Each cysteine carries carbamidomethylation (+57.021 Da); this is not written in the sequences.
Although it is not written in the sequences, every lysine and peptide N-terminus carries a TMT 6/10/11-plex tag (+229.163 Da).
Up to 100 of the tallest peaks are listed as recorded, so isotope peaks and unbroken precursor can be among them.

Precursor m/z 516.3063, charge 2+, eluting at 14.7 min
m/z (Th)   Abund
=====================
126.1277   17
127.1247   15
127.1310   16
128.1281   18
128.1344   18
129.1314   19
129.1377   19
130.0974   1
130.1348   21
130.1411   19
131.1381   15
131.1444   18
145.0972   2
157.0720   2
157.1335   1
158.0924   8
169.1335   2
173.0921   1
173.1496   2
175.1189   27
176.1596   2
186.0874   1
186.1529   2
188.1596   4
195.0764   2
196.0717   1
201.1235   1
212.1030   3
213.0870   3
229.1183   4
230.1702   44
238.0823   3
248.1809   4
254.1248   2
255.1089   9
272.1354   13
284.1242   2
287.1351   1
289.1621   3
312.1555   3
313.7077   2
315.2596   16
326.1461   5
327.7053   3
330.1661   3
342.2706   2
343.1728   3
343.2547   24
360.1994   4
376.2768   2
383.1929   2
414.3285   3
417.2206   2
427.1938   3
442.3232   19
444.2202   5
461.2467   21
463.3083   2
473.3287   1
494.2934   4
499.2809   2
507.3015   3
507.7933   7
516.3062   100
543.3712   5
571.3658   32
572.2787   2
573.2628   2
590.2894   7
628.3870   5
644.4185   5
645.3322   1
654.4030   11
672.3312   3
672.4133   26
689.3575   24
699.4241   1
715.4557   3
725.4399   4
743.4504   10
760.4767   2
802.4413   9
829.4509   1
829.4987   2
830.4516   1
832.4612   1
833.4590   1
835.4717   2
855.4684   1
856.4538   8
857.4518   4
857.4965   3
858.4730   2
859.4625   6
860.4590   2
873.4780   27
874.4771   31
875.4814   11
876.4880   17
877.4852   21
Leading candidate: IVETANR
Certainty: firm
Mods: only the fixed ones | Molecular formula: C41[13C]4H79N12[15N]O14 | Monoisotopic mass: 1030.5974 Da | From protein: RGD1560158 (Predicted), isoform CRA_b (Ndufaf2, A6I5J8) | Organism: Rattus norvegicus
Fragment matches:
ion	m/z
reporter ion	126.1277
reporter ion	127.1247
reporter ion	127.1310
reporter ion	128.1281
reporter ion	128.1344
reporter ion	129.1314
reporter ion	129.1377
reporter ion	130.1348
reporter ion	130.1411
reporter ion	131.1381
reporter ion	131.1444
int(TA-CO)	145.0972
y1-NH3+	158.0924
int(TA)	173.0921
y1+	175.1189
int(AN)	186.0874
int(VE-CO)	201.1235
int(VE)	229.1183
intact tag	230.1702
y2-NH3+	272.1354
y5-NH3++	287.1351
y2+	289.1621
int(VET-H2O)	312.1555
a1+	315.2596
int(VET)	330.1661
y3-NH3+	343.1728
b1+	343.2547
y3+	360.1994
a2+	414.3285
b2+	442.3232
y4-NH3+	444.2202
y4+	461.2467
precursor-H2O++	507.3015
precursor-NH3++	507.7933
precursor++	516.3062
a3+	543.3712
b3+	571.3658
y5-H2O+	572.2787
y5-NH3+	573.2628
y5+	590.2894
a4+	644.4185
b4-H2O+	654.4030
y6-NH3+	672.3312
b4+	672.4133
y6+	689.3575
a5+	715.4557
b5-H2O+	725.4399
b5+	743.4504
a6+	829.4987
b6+	857.4965

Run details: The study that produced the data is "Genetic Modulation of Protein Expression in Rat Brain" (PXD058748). This sample is of Rattus norvegicus origin. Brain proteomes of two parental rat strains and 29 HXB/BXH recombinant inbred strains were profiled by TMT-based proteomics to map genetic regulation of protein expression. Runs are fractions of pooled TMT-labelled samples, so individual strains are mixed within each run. Sample conditions: material: whole brain. For digestion, trypsin was used. Spectra were acquired by HCD fragmentation; the instrument was Orbitrap Fusion.